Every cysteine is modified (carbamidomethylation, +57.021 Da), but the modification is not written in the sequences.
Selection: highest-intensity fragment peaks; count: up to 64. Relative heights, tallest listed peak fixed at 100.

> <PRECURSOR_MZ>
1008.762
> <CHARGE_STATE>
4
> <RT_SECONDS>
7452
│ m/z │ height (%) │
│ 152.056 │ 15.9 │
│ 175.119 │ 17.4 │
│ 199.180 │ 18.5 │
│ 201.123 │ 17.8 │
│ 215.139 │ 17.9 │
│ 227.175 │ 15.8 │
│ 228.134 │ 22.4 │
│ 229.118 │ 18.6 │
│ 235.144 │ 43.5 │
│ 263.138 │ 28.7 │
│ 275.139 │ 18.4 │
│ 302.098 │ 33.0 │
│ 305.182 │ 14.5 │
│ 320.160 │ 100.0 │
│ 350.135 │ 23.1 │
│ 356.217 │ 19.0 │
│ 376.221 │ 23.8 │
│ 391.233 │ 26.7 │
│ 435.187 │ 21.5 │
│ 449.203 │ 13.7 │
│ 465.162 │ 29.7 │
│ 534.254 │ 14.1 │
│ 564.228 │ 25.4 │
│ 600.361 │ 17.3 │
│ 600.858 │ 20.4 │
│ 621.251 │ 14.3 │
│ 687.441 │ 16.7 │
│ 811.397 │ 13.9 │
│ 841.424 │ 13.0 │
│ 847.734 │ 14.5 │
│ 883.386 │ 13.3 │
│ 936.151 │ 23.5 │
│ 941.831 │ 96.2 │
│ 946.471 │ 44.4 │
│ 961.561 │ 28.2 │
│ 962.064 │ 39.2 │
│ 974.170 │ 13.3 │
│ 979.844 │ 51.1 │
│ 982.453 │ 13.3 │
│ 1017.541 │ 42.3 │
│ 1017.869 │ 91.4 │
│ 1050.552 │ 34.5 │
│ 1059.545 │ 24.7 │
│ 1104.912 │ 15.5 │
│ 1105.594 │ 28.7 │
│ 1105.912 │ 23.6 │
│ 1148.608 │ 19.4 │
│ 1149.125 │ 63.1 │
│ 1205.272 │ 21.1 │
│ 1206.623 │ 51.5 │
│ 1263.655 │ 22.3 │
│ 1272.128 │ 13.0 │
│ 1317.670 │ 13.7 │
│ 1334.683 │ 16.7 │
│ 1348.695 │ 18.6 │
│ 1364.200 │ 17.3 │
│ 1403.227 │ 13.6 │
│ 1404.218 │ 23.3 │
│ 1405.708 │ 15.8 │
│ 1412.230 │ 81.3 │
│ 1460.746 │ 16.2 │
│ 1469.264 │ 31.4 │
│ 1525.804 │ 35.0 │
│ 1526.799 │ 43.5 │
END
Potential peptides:
1. VGYVDGEYVLNPTVDDMQDLRLNPEQRLDLVVAGTK, probability 0.90
Modifications: none
Bonds covered: 15 of 35
Protein match: Polyribonucleotide nucleotidyltransferase (pnp, Q5LN23)
Position in protein: 154-189
Fragment ions:
305.182	y3
376.221	y4
687.441	y7
600.361	y11^2
961.561	y17^2
1148.608	y20^2
1263.655	y22^2
1412.230	y25^2
941.831	y25^3
1469.264	y26^2
979.844	y26^3
1525.804	y27^2
1017.541	y27^3
1050.552	y28^3
1104.912	y29^3
1205.272	y32^3
320.160	b3
534.254	b5
883.386	b8
982.453	b9
1403.227	y25-H2O^2
1460.746	y26-NH3^2
201.123	internal TV
228.134	internal LN
229.118	internal DL
235.144	internal YV-CO
263.138	internal YV
302.098	internal DGE
350.135	internal GEY
435.187	internal GYVD
449.203	internal GEYV
465.162	internal DGEY
600.858	y11^2+i
962.064	y17^2+i
1017.869	y27^3+i

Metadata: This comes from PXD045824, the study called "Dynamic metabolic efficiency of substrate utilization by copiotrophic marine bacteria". Species listed for the study: Alteromonas macleodii and Ruegeria pomeroyi DSS-3. The sample: strain: DSS-3; material: cells; medium: glucose + acetate. The digest was prepared with trypsin. Data acquired on Orbitrap Fusion.